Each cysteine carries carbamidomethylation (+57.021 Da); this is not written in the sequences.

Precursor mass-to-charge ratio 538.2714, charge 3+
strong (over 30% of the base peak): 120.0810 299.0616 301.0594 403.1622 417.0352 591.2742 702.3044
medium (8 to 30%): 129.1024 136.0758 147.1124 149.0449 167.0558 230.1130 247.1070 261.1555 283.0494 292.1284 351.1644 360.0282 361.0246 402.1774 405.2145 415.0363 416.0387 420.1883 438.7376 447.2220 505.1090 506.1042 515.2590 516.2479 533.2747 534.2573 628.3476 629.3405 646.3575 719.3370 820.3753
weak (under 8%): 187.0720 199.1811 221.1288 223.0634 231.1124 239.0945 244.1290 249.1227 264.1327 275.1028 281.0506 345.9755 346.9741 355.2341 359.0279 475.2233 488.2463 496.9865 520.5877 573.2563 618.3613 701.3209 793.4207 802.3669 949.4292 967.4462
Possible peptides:
  QYQLLFTQGSGENK - 99%
Modified residues: none | Calculated mass: 1611.7893 Da | Share of listed intensity explained: 60% | Bond coverage: 11 of 13 | Taxon: Homo sapiens | Order not shown by the fragments: Q1-Y2, G11-E12
Annotated peaks: [(147.1124, "y1 +K"), (261.1555, "y2 +N"), (447.2220, "y4 +GE"), (534.2573, "y5 +S"), (591.2742, "y6 +G"), (719.3370, "y7 +Q"), (820.3753, "y8 +T"), (967.4462, "y9 +F"), (292.1284, "b2 +QY"), (420.1883, "b3 +Q"), (533.2747, "b4 +L"), (646.3575, "b5 +L"), (793.4207, "b6 +F"), (129.1024, "y1-H2O"), (244.1290, "y2-NH3"), (573.2563, "y6-H2O"), (701.3209, "y7-H2O"), (702.3044, "y7-NH3"), (351.1644, "y7-H2O^2+"), (802.3669, "y8-H2O"), (949.4292, "y9-H2O"), (475.2233, "y9-H2O^2+"), (275.1028, "b2-NH3"), (402.1774, "b3-H2O"), (403.1622, "b3-NH3"), (515.2590, "b4-H2O"), (516.2479, "b4-NH3"), (628.3476, "b5-H2O"), (629.3405, "b5-NH3"), (264.1327, "a2"), (618.3613, "a5"), (187.0720, "internal-GE"), (221.1288, "internal-FT-CO"), (230.1130, "internal-TQ"), (231.1124, "internal-FT-H2O"), (249.1227, "internal-FT"), (355.2341, "internal-QLL"), (405.2145, "internal-YQL"), (120.0810, "Imm-F"), (136.0758, "Imm-Y")]

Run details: Species: Homo sapiens. Peptides were produced with trypsin as the protease. The peptide ions were fragmented by HCD.